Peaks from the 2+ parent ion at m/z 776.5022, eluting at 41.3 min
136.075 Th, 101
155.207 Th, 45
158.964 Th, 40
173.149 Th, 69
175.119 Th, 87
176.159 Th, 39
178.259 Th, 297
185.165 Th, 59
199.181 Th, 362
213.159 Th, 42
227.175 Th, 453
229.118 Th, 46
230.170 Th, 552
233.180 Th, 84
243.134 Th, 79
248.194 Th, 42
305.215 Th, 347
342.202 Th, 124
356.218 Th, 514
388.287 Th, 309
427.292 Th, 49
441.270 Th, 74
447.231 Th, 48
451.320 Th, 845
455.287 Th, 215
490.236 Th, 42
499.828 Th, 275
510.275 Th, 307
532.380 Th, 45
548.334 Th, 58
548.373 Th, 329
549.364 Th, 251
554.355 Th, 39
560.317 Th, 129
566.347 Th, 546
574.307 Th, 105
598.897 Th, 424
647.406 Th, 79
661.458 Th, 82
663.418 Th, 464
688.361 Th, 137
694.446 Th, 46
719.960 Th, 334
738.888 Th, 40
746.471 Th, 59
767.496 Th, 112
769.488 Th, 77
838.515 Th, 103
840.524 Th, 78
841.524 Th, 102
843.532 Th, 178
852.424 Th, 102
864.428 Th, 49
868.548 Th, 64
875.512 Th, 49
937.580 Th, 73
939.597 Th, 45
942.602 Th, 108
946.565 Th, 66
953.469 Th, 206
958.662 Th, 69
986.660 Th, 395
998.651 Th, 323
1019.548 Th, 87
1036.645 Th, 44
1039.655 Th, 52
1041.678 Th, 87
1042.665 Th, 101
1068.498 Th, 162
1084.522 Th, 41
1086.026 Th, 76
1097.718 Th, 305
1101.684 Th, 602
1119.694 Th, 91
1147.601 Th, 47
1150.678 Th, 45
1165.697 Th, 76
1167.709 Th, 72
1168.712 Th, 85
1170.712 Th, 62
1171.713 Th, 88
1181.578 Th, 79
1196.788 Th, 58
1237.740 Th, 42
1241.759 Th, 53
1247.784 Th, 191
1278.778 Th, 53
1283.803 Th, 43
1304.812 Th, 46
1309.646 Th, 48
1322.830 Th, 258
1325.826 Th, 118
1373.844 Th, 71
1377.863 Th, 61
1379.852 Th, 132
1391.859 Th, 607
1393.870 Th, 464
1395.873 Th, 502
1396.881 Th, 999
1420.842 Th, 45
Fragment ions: 451.320 y1, 566.347 y2, 998.651 y3, 1097.718 y4, 549.364 y4++, 1196.788 y5, 598.897 y5++, 1325.826 y6, 663.418 y6++, 719.960 y7++, 227.175 b2, 356.218 b3, 455.287 b4, 554.355 b5, 986.660 b6, 1101.684 b7, 548.334 y2-H2O, 199.181 a2, 427.292 a4, 958.662 a6, 767.496 prec-H2O++, 342.202 internal LEV, 441.270 internal LEVV, 647.406 internal VK[+304.2071]D, 746.471 internal VVK[+304.2071]D, 305.215 tag ion
Leading candidate: ILEVVK[+304.2071]DK[+304.2071] (99%)
Chemical formula: C59[13C]14H128N12[15N]4O19
Precursor mass error: +0.4 ppm
Share of listed intensity explained: 43%
Cleavages seen: 7 of 7
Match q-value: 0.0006
Source protein: Cytochrome c oxidase subunit 5A, mitochondrial (Cox5a, P12787)
Residues: 104-111
Neutral mass: 1550.990 Da

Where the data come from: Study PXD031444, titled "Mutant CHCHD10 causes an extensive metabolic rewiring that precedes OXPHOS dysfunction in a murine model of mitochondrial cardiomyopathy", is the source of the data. Biological source: Mus musculus. Recorded for this sample: material: heart. Digest: trypsin. The instrument was Orbitrap Fusion Lumos, and the fragmentation method was HCD.